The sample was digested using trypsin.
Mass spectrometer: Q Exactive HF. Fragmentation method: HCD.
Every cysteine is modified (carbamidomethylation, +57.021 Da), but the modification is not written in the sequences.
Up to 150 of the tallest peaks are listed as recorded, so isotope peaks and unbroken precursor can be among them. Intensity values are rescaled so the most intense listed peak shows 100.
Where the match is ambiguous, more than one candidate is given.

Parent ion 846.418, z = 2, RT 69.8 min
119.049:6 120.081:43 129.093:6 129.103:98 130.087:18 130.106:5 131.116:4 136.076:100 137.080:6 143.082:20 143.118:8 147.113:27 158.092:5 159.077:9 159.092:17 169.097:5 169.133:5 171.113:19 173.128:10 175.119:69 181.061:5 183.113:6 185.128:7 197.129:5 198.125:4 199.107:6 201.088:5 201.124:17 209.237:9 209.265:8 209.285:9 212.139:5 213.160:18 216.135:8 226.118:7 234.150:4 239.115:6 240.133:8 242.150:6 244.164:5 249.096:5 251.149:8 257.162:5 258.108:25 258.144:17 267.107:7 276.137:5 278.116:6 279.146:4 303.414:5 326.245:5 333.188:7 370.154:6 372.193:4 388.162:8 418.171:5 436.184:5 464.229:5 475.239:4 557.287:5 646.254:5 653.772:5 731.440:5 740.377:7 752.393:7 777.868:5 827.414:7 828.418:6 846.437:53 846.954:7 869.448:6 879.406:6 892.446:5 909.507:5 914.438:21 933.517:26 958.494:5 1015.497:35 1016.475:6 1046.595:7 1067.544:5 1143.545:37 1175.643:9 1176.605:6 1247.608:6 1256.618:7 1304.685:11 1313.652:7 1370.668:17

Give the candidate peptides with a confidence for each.
1) SAYGGLQTSSYLMSAR	0.99

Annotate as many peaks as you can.
136.076: imm. Y
137.080: imm. Y M+1
158.092: y(1)-NH3
159.077: b(2)
175.119: y(1)
278.116: int(YGG)
333.188: y(3)
418.171: b(5)-H2O
436.184: b(5)
464.229: y(4)
740.377: y(6)
827.414: y(7)
828.418: y(7) M+1
914.438: y(8)
1015.497: y(9)
1143.545: y(10)
1256.618: y(11)
1313.652: y(12)
1370.668: y(13)

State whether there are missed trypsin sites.
Zero missed sites.

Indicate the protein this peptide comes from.
Neurofilament light polypeptide (NEFL, A0ABI7YWN3), residues 444 to 459.